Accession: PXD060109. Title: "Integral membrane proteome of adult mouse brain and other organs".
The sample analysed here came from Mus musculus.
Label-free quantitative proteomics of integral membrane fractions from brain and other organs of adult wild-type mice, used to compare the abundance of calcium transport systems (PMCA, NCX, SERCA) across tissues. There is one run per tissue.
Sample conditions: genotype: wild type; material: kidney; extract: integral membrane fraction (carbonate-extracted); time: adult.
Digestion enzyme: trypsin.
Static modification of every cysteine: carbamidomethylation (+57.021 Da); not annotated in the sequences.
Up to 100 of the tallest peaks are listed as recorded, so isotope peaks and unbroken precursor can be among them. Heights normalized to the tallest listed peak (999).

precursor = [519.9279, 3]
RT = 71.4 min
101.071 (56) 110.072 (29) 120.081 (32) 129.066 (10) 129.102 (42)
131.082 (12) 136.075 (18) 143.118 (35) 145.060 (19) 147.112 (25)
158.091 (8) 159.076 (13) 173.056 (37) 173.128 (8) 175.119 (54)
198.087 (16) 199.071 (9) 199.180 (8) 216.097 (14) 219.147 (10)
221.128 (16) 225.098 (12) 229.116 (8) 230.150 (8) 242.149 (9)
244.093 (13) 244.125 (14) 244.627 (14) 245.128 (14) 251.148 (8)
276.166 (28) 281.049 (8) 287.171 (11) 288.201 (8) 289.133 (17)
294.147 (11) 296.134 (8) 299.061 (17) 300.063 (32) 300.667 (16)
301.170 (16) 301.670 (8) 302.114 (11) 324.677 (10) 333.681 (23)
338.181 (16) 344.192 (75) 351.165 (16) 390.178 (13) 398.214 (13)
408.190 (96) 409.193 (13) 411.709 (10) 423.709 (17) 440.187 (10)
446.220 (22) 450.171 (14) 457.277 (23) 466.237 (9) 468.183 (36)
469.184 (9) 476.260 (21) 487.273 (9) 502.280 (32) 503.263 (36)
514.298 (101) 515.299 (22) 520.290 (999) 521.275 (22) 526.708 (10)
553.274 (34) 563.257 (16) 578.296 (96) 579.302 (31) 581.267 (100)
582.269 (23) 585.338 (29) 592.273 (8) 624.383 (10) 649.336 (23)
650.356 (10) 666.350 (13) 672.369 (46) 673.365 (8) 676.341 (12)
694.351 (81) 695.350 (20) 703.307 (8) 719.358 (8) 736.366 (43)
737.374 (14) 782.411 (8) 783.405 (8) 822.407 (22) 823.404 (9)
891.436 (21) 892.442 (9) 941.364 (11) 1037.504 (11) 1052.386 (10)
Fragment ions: 514.298 (y6-CH4SO), 581.267 (b6), 578.296 (y6), 408.190 (y4), 694.351 (b7), 344.192 (y4-CH4SO), 101.071 (Imm-Q), 672.369 (y8-CH4SO), 736.366 (y8), 129.102 (y1-H2O), 173.056 (b2), 468.183 (b5), 553.274 (a6), 579.302 (y6 iso1), 585.338 (y7-CH4SO), 110.072 (Imm-H), 147.112 (y1), 457.277 (y5-CH4SO), 649.336 (y7), 582.269 (b6 iso1), 822.407 (b8), 515.299 (y6-CH4SO iso1), 446.220 (b9-H2O 2+), 891.436 (b9-H2O), 695.350 (b7 iso1), 145.060 (a2), 423.709 (y9-H2O 2+), 338.181 (internal SHL), 563.257 (b6-H2O), 450.171 (b5-H2O), 737.374 (y8 iso1), 216.097 (a3), 409.193 (y4 iso1), 244.093 (b3), 390.178 (y4-H2O), 676.341 (b7-H2O), 287.171 (y3-CH4SO), 1037.504 (b11), 294.147 (y2), 411.709 (b8 2+), 440.187 (a5), 242.149 (internal AGL), 892.442 (b9-H2O iso1), 823.404 (b8 iso1), 469.184 (b5 iso1), 296.134 (internal ASH), 230.150 (y2-CH4SO)
Leading candidate: DGASHLIQSAGLGGM[+15.9949]K
Confidence: 99%
Elemental formula: C64H108N20O23S
Calculated mass: 1556.7617 Da
Explained intensity: 44%
Bond coverage: 12 of 15
Precursor neutral mass: 1556.762 Da
Order taken from the database: D1-G2, S4-H5